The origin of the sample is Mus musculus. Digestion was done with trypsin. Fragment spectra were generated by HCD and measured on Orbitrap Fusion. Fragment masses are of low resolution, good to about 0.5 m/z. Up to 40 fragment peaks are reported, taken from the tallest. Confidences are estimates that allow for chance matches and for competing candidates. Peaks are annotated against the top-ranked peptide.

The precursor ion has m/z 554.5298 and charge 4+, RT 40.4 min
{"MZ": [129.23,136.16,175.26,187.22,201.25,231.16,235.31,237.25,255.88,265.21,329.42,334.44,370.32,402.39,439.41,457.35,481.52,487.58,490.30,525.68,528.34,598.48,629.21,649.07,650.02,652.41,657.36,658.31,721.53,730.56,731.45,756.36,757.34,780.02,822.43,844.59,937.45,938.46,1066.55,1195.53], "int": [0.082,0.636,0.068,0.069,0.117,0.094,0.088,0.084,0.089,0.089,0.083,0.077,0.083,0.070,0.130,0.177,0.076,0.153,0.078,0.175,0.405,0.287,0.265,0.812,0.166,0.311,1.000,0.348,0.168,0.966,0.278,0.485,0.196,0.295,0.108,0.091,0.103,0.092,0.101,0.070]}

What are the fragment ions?
402.39 (y3), 652.41 (y5), 822.43 (y7), 937.45 (y8), 1066.55 (y9), 1195.53 (y10), 598.48 (y10++), 649.07 (y11++), 730.56 (y12++), 487.58 (y12+++), 780.02 (y13++), 844.59 (y14++), 370.32 (b4), 457.35 (b5), 528.34 (b6), 657.36 (b7), 329.42 (b7++), 756.36 (b8), 721.53 (y12-H2O++), 136.16 (imm(Y)), 658.31 (b7 M+1), 757.34 (b8 M+1)

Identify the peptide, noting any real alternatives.
1) RGGVSAEVYTEEDAVSYVRK, 0.99

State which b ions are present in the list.
b4, b5, b6, b7 and b8.

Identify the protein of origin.
cAMP-dependent protein kinase type I-beta regulatory subunit (Prkar1b, P12849), residues 97 to 116.

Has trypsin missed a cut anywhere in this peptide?
2 skipped, after R1 and R19.

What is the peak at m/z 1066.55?
That's y9 at m/z 1066.55, in other words the last 9 residues (EDAVSYVRK), charge 1+.